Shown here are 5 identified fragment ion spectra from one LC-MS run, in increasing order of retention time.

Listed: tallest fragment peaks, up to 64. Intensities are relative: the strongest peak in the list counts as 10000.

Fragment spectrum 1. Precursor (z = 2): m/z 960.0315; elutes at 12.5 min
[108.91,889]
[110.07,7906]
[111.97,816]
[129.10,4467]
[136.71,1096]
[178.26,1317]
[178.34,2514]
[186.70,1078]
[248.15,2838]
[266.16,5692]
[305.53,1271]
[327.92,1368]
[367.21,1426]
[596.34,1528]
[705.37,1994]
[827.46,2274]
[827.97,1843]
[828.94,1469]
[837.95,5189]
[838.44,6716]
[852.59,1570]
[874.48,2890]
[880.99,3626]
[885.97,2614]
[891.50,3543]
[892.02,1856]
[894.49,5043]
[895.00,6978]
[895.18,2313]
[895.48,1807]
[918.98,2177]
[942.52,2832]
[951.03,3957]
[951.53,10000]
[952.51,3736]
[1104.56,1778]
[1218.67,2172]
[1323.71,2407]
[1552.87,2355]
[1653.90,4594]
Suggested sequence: HKTTKSQRHLGGSQQLL
ID confidence: 0.90
Mass error: -0.6 ppm; Matched intensity: 56%; Cleavages seen: 7 of 16; From protein: Semenogelin-1 (SEMG1, P04279); Residues: 91-107; Protein's organism: Homo sapiens
Peak labels:
[108.91,889] "unknown"
[110.07,7906] "Imm-H"
[111.97,816] "unknown"
[129.10,4467] "unknown"
[136.71,1096] "unknown"
[178.26,1317] "unknown"
[178.34,2514] "unknown"
[186.70,1078] "unknown"
[248.15,2838] "b2-H2O"
[266.16,5692] "b2"
[305.53,1271] "unknown"
[327.92,1368] "unknown"
[367.21,1426] "b3"
[596.34,1528] "b5"
[705.37,1994] "unknown"
[827.46,2274] "y15++"
[827.97,1843] "unknown"
[828.94,1469] "b15-H2O++"
[837.95,5189] "b15++"
[838.44,6716] "unknown"
[852.59,1570] "unknown"
[874.48,2890] "unknown"
[880.99,3626] "unknown"
[885.97,2614] "b16-NH3++"
[891.50,3543] "y16++"
[892.02,1856] "unknown"
[894.49,5043] "b16++"
[895.00,6978] "unknown"
[895.18,2313] "unknown"
[895.48,1807] "unknown"
[918.98,2177] "unknown"
[942.52,2832] "unknown"
[951.03,3957] "precursor-H2O++"
[951.53,10000] "precursor-NH3++"
[952.51,3736] "y9"
[1104.56,1778] "unknown"
[1218.67,2172] "y11-H2O"
[1323.71,2407] "y12"
[1552.87,2355] "y14"
[1653.90,4594] "y15"

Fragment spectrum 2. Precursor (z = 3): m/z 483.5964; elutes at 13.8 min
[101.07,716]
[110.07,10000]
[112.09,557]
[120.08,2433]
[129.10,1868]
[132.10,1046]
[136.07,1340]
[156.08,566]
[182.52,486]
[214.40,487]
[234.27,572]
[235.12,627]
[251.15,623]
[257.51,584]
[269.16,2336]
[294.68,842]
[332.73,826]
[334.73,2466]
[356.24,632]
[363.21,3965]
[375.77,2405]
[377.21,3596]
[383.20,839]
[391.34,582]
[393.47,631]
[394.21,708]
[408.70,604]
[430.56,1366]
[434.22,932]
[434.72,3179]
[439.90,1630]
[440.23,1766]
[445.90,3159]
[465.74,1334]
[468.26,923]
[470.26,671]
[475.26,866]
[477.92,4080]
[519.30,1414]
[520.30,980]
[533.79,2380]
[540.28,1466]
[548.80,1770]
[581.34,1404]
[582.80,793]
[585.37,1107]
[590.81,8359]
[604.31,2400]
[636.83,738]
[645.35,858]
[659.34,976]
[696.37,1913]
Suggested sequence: RAKYPHDVVNHL
ID confidence: 0.98
Mass error: -0.7 ppm; Matched intensity: 53%; Cleavages seen: 7 of 11; From protein: Sperm acrosome-associated protein 9 (SPACA9, Q96E40); Residues: 114-125; Protein's organism: Homo sapiens
Peak labels:
[101.07,716] "unknown"
[110.07,10000] "Imm-H"
[112.09,557] "Imm-R-NH3"
[120.08,2433] "unknown"
[129.10,1868] "unknown"
[132.10,1046] "y1"
[136.07,1340] "Imm-Y"
[156.08,566] "unknown"
[182.52,486] "unknown"
[214.40,487] "unknown"
[234.27,572] "unknown"
[235.12,627] "int(PH)"
[251.15,623] "b4-H2O++"
[257.51,584] "unknown"
[269.16,2336] "y2"
[294.68,842] "unknown"
[332.73,826] "unknown"
[334.73,2466] "unknown"
[356.24,632] "b3"
[363.21,3965] "unknown"
[375.77,2405] "unknown"
[377.21,3596] "b6++"
[383.20,839] "y3"
[391.34,582] "unknown"
[393.47,631] "unknown"
[394.21,708] "unknown"
[408.70,604] "y7-NH3++"
[430.56,1366] "unknown"
[434.22,932] "unknown"
[434.72,3179] "b7++"
[439.90,1630] "unknown"
[440.23,1766] "unknown"
[445.90,3159] "unknown"
[465.74,1334] "y8++"
[468.26,923] "unknown"
[470.26,671] "unknown"
[475.26,866] "unknown"
[477.92,4080] "precursor-NH3+++"
[519.30,1414] "b4"
[520.30,980] "unknown"
[533.79,2380] "b9++"
[540.28,1466] "unknown"
[548.80,1770] "unknown"
[581.34,1404] "y5"
[582.80,793] "unknown"
[585.37,1107] "unknown"
[590.81,8359] "b10++"
[604.31,2400] "unknown"
[636.83,738] "unknown"
[645.35,858] "unknown"
[659.34,976] "b11++"
[696.37,1913] "y6"

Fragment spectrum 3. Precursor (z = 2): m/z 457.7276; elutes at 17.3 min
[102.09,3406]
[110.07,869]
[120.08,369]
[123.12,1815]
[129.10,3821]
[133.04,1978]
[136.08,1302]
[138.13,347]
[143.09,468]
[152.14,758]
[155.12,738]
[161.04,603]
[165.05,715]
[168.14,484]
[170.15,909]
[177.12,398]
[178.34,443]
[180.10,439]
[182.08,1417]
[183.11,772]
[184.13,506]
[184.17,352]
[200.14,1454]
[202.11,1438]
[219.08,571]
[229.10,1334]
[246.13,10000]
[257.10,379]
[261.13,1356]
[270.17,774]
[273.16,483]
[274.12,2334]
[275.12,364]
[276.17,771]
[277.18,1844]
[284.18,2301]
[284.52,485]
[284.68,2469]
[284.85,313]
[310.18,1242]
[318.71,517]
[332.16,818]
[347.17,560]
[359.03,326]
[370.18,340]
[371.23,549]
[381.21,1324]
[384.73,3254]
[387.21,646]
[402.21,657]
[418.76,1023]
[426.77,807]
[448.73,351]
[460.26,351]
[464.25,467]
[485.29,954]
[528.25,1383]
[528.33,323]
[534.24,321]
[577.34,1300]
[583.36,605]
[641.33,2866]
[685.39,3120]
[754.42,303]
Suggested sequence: C[+57.0215]LIM[+15.9949]AKY
ID confidence: 0.98
Mass error: +0.5 ppm; Matched intensity: 38%; Cleavages seen: 6 of 6; From protein: A-kinase anchor protein 4 (AKAP4, Q5JQC9); Residues: 708-714; Protein's organism: Homo sapiens
Peak labels:
[102.09,3406] "unknown"
[110.07,869] "unknown"
[120.08,369] "unknown"
[123.12,1815] "unknown"
[129.10,3821] "unknown"
[133.04,1978] "a1"
[136.08,1302] "Imm-Y"
[138.13,347] "unknown"
[143.09,468] "unknown"
[152.14,758] "unknown"
[155.12,738] "unknown"
[161.04,603] "unknown"
[165.05,715] "unknown"
[168.14,484] "unknown"
[170.15,909] "unknown"
[177.12,398] "unknown"
[178.34,443] "unknown"
[180.10,439] "unknown"
[182.08,1417] "y1"
[183.11,772] "unknown"
[184.13,506] "unknown"
[184.17,352] "unknown"
[200.14,1454] "unknown"
[202.11,1438] "unknown"
[219.08,571] "unknown"
[229.10,1334] "unknown"
[246.13,10000] "a2"
[257.10,379] "unknown"
[261.13,1356] "unknown"
[270.17,774] "unknown"
[273.16,483] "unknown"
[274.12,2334] "b2"
[275.12,364] "unknown"
[276.17,771] "unknown"
[277.18,1844] "unknown"
[284.18,2301] "unknown"
[284.52,485] "unknown"
[284.68,2469] "unknown"
[284.85,313] "unknown"
[310.18,1242] "y2"
[318.71,517] "unknown"
[332.16,818] "int(IM[+15.9949]A)"
[347.17,560] "int(M[+15.9949]AK)"
[359.03,326] "unknown"
[370.18,340] "unknown"
[371.23,549] "unknown"
[381.21,1324] "y3"
[384.73,3254] "unknown"
[387.21,646] "b3"
[402.21,657] "unknown"
[418.76,1023] "unknown"
[426.77,807] "unknown"
[448.73,351] "precursor-H2O++"
[460.26,351] "int(IM[+15.9949]AK)"
[464.25,467] "y4-CH4SO"
[485.29,954] "unknown"
[528.25,1383] "y4"
[528.33,323] "unknown"
[534.24,321] "b4"
[577.34,1300] "y5-CH4SO"
[583.36,605] "unknown"
[641.33,2866] "y5"
[685.39,3120] "unknown"
[754.42,303] "y6"

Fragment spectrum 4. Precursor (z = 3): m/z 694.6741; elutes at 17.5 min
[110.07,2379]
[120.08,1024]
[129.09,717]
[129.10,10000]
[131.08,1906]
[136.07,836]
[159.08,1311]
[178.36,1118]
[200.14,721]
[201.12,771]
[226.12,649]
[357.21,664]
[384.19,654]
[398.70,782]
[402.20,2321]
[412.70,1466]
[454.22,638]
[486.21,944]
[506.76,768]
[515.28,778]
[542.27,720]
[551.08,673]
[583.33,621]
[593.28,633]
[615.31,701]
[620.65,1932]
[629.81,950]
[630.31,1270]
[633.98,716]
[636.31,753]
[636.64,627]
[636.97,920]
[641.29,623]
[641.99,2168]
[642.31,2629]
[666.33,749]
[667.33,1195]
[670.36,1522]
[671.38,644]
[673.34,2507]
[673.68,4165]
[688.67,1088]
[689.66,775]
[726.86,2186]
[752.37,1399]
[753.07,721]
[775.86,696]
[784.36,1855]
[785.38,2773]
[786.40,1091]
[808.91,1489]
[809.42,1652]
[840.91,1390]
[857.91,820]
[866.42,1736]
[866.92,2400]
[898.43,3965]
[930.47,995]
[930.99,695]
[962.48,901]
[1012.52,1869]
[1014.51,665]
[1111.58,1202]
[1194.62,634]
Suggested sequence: SAKDIDGHM[+15.9949]VNLDKYRGF
ID confidence: 0.99
Mass error: +0.2 ppm; Matched intensity: 57%; Cleavages seen: 12 of 17; From protein: Phospholipid hydroperoxide glutathione peroxidase GPX4 (GPX4, P36969); Residues: 45-62; Protein's organism: Homo sapiens
Peak labels:
[110.07,2379] "Imm-H"
[120.08,1024] "Imm-F"
[129.09,717] "unknown"
[129.10,10000] "unknown"
[131.08,1906] "a2"
[136.07,836] "Imm-Y"
[159.08,1311] "b2"
[178.36,1118] "unknown"
[200.14,721] "int(AK)"
[201.12,771] "unknown"
[226.12,649] "unknown"
[357.21,664] "int(KDI)"
[384.19,654] "b4-H2O"
[398.70,782] "unknown"
[402.20,2321] "b4"
[412.70,1466] "b8++"
[454.22,638] "unknown"
[486.21,944] "b9++"
[506.76,768] "y8++"
[515.28,778] "b5"
[542.27,720] "y4"
[551.08,673] "unknown"
[583.33,621] "unknown"
[593.28,633] "unknown"
[615.31,701] "unknown"
[620.65,1932] "unknown"
[629.81,950] "y10++"
[630.31,1270] "b6"
[633.98,716] "unknown"
[636.31,753] "unknown"
[636.64,627] "unknown"
[636.97,920] "unknown"
[641.29,623] "unknown"
[641.99,2168] "unknown"
[642.31,2629] "unknown"
[666.33,749] "unknown"
[667.33,1195] "unknown"
[670.36,1522] "y5"
[671.38,644] "unknown"
[673.34,2507] "precursor-CH4SO+++"
[673.68,4165] "precursor-CH4SO+++ M+1"
[688.67,1088] "precursor-H2O+++"
[689.66,775] "unknown"
[726.86,2186] "y12++"
[752.37,1399] "y13-CH4SO++"
[753.07,721] "unknown"
[775.86,696] "y13-NH3++"
[784.36,1855] "y13++"
[785.38,2773] "y6"
[786.40,1091] "unknown"
[808.91,1489] "y14-CH4SO++"
[809.42,1652] "y14-CH4SO++ M+1"
[840.91,1390] "y14++"
[857.91,820] "unknown"
[866.42,1736] "unknown"
[866.92,2400] "unknown"
[898.43,3965] "y15++"
[930.47,995] "b16++"
[930.99,695] "unknown"
[962.48,901] "y16++"
[1012.52,1869] "y8"
[1014.51,665] "unknown"
[1111.58,1202] "y9"
[1194.62,634] "y10-CH4SO"

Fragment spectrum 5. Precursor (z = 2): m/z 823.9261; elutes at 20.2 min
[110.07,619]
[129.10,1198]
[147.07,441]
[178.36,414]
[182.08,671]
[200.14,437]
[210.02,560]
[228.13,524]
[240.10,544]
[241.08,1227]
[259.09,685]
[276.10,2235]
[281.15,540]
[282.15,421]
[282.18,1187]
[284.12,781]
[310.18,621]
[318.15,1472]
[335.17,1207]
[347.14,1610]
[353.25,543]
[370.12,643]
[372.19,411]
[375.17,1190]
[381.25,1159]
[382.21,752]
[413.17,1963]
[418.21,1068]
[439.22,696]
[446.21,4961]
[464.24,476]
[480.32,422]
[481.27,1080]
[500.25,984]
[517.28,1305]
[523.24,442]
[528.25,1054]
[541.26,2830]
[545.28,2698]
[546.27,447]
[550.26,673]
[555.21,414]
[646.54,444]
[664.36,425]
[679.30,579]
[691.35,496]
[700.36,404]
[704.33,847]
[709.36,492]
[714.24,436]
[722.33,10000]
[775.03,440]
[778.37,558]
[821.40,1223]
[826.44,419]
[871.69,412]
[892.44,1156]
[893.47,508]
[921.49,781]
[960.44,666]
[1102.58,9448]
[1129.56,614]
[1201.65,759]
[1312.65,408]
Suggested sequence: VAM[+15.9949]QVPIAVPADEKY
ID confidence: 0.99
Mass error: -0.5 ppm; Matched intensity: 72%; Cleavages seen: 9 of 14; From protein: Isoform 3 of Calcium-binding tyrosine phosphorylation-regulated protein (CABYR, O75952-3); Residues: 291-305; Protein's organism: Homo sapiens
Peak labels:
[110.07,619] "unknown"
[129.10,1198] "unknown"
[147.07,441] "unknown"
[178.36,414] "unknown"
[182.08,671] "y1"
[200.14,437] "int(QV-CO)"
[210.02,560] "unknown"
[228.13,524] "int(QV)"
[240.10,544] "unknown"
[241.08,1227] "unknown"
[259.09,685] "unknown"
[276.10,2235] "int(M[+15.9949]Q)"
[281.15,540] "unknown"
[282.15,421] "unknown"
[282.18,1187] "int(PIA)"
[284.12,781] "int(PAD)"
[310.18,621] "y2"
[318.15,1472] "b3"
[335.17,1207] "unknown"
[347.14,1610] "int(AM[+15.9949]Q)"
[353.25,543] "unknown"
[370.12,643] "unknown"
[372.19,411] "unknown"
[375.17,1190] "int(M[+15.9949]QV)"
[381.25,1159] "int(VPIA)"
[382.21,752] "b4-CH4SO"
[413.17,1963] "int(PADE)"
[418.21,1068] "a4"
[439.22,696] "y3"
[446.21,4961] "b4"
[464.24,476] "unknown"
[480.32,422] "unknown"
[481.27,1080] "b5-CH4SO"
[500.25,984] "unknown"
[517.28,1305] "a5"
[523.24,442] "unknown"
[528.25,1054] "b5-NH3"
[541.26,2830] "int(PADEK)"
[545.28,2698] "b5"
[546.27,447] "unknown"
[550.26,673] "unknown"
[555.21,414] "unknown"
[646.54,444] "unknown"
[664.36,425] "unknown"
[679.30,579] "unknown"
[691.35,496] "unknown"
[700.36,404] "unknown"
[704.33,847] "y6-H2O"
[709.36,492] "unknown"
[714.24,436] "unknown"
[722.33,10000] "y6"
[775.03,440] "unknown"
[778.37,558] "unknown"
[821.40,1223] "y7"
[826.44,419] "unknown"
[871.69,412] "unknown"
[892.44,1156] "y8"
[893.47,508] "unknown"
[921.49,781] "unknown"
[960.44,666] "unknown"
[1102.58,9448] "y10"
[1129.56,614] "unknown"
[1201.65,759] "y11"
[1312.65,408] "unknown"

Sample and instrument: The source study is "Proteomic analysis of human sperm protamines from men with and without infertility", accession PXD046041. The biological source of the sample is Homo sapiens. Conditions of this sample: material: sperm; extract: acid-extracted protamines, gel bands of protamine 1 and 2. Proteins were cut into peptides with chymotrypsin. The instrument used was Orbitrap Fusion Lumos.